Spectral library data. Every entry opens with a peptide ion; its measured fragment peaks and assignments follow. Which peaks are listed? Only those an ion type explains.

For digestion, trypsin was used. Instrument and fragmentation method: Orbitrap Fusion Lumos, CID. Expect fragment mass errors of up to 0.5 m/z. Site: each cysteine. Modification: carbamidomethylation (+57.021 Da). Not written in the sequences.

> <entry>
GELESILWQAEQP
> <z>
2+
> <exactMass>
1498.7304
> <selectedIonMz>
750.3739
444.20: 12 "y_4"
572.35: 51 "y_5"
611.33: 38 "b_6-H2O"
612.28: 12 "b_6-H2O M+1"
629.43: 46 "b_6"
741.09: 78 "parent-H2O^2+"
742.48: 38 "b_7"
758.35: 48 "y_6"
871.51: 100 "y_7"
910.54: 9 "b_8-H2O"
928.46: 65 "b_8"
929.49: 17 "b_8 M+1"
1056.56: 25 "b_9"
1200.63: 14 "y_10"
1384.65: 76 "b_12"
1385.66: 37 "b_12 M+1"
How sure: 99%